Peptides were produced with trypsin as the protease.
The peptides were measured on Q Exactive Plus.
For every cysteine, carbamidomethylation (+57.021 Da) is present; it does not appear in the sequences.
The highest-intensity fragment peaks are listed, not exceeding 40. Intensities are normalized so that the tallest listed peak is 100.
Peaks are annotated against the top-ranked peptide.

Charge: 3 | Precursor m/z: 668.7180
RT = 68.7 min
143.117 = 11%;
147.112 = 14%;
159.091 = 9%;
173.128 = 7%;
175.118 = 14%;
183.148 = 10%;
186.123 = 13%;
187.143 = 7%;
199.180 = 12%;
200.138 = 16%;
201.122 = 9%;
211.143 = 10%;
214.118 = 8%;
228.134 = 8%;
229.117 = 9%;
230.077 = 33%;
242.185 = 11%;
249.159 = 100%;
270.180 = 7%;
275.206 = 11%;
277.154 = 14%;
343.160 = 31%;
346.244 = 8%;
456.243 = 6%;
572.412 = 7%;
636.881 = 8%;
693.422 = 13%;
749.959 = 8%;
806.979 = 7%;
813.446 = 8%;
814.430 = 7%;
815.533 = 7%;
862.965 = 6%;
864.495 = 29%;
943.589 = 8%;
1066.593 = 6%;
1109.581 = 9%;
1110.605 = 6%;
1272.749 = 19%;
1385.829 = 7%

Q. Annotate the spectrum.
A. 147.112 is y1, 275.206 is y2, 346.244 is y3, 572.412 is y5, 815.533 is y7, 943.589 is y8, 1272.749 is y11, 636.881 is y11 2+, 1385.829 is y12, 693.422 is y12 2+, 749.959 is y13 2+, 806.979 is y14 2+, 864.495 is y15 2+, 277.154 is b2, 249.159 is a2, 200.138 is internal AK, 201.122 is internal ID-CO, 228.134 is internal NL, 229.117 is internal ID, 230.077 is internal DN, 343.160 is internal IDN, 456.243 is internal IDNL

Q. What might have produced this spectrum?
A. YIDNLLDTIQKDLLAKK
Match confidence: 99%

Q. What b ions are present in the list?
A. b2.

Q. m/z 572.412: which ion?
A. The ion observed at m/z 572.412 is y5. It represents the last 5 residues (LLAKK), charge 1+.

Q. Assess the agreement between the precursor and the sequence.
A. theoretical_mz=668.7174; error=+0.9 ppm.